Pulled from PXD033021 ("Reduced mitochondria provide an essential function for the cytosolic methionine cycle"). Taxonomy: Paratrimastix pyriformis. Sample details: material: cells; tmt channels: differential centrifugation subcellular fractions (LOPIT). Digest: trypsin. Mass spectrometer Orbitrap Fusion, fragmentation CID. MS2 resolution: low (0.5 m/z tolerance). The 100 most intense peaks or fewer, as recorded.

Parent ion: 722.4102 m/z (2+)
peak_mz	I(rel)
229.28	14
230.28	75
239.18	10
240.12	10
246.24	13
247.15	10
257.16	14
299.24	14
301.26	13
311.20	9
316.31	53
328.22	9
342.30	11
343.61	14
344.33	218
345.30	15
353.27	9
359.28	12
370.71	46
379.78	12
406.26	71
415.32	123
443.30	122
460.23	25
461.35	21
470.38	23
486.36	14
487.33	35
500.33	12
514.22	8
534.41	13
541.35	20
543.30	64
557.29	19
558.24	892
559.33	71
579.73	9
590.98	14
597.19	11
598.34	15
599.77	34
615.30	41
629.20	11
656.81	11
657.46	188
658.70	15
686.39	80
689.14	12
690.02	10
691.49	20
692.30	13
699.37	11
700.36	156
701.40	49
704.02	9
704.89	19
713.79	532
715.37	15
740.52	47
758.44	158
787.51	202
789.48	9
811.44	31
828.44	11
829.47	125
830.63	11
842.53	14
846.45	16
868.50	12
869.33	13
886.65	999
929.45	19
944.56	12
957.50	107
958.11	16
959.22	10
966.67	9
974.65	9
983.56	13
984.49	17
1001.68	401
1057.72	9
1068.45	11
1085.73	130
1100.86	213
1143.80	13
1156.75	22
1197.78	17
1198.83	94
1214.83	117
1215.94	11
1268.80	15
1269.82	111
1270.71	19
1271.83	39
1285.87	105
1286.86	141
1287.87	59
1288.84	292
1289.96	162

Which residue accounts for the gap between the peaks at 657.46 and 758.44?
That is a gap of 100.98, so it matches threonine (T) (residue mass 101.05).

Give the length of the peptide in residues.
11 residues.

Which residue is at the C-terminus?
Arginine, symbol R.

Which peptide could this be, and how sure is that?
(+229.16)-NVDVTAQQIAR, 99%

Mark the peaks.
{"316.31": "a1", "344.33": "b1", "415.32": "a2", "443.30": "b2", "470.38": "y4-NH3", "487.33": "y4", "558.24": "b3", "559.33": "b3 13C", "615.30": "y5", "657.46": "b4", "686.39": "y6", "713.79": "parent-H2O++", "740.52": "b5-H2O", "758.44": "b5", "787.51": "y7", "811.44": "b6-H2O", "829.47": "b6", "830.63": "b6 13C", "886.65": "y8", "957.50": "b7", "1001.68": "y9", "1085.73": "b8", "1100.86": "y10", "1198.83": "b9", "1269.82": "b10", "1270.71": "b10 13C"}

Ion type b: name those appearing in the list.
b1, b2, b3, b4, b5, b6, b7, b8, b9 and b10.